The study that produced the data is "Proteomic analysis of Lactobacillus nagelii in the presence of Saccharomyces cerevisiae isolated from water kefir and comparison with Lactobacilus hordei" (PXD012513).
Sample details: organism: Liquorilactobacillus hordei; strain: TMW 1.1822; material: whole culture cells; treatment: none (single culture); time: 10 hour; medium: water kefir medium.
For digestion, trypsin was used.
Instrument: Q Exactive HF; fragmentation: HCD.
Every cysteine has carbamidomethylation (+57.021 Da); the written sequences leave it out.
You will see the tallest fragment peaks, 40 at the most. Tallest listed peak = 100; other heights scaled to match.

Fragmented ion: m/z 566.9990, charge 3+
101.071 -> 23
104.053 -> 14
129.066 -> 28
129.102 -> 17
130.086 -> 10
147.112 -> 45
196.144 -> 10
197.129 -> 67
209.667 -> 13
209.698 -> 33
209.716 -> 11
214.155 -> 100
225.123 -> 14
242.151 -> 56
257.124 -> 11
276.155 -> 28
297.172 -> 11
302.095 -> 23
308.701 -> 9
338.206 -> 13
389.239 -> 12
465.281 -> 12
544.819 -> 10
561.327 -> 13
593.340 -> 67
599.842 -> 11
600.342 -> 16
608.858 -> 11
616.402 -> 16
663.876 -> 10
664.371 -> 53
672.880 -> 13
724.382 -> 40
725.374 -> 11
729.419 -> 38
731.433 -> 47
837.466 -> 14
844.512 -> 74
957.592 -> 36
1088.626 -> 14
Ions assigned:
m/z 147.112: y1
m/z 276.155: y2
m/z 389.239: y3
m/z 616.402: y5
m/z 308.701: y5^2+
m/z 731.433: y6
m/z 844.512: y7
m/z 957.592: y8
m/z 1088.626: y9
m/z 544.819: y9^2+
m/z 608.858: y10^2+
m/z 672.880: y11^2+
m/z 729.419: y12^2+
m/z 242.151: b2
m/z 129.102: y1-H2O
m/z 130.086: y1-NH3
m/z 599.842: y10-H2O^2+
m/z 600.342: y10-NH3^2+
m/z 663.876: y11-H2O^2+
m/z 664.371: y11-NH3^2+
m/z 225.123: b2-NH3
m/z 338.206: b3-NH3
m/z 465.281: b4-H2O
m/z 593.340: b5-H2O
m/z 724.382: b6-H2O
m/z 725.374: b6-NH3
m/z 837.466: b7-H2O
m/z 101.071: a1
m/z 214.155: a2
m/z 561.327: precursor-NH3^3+
m/z 257.124: int. QQ
m/z 104.053: imm(M)
Best candidate: QILQQMILDKVLEK
Probability: 0.99
Molecular formula: C76H135N19O22S
Calculated mass: 1697.9750 Da
Precursor mass error: +0.1 ppm
Cleavages seen: 11 of 13
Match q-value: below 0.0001
Species: Liquorilactobacillus hordei
Order taken from the database: Q1-I2, K10-V11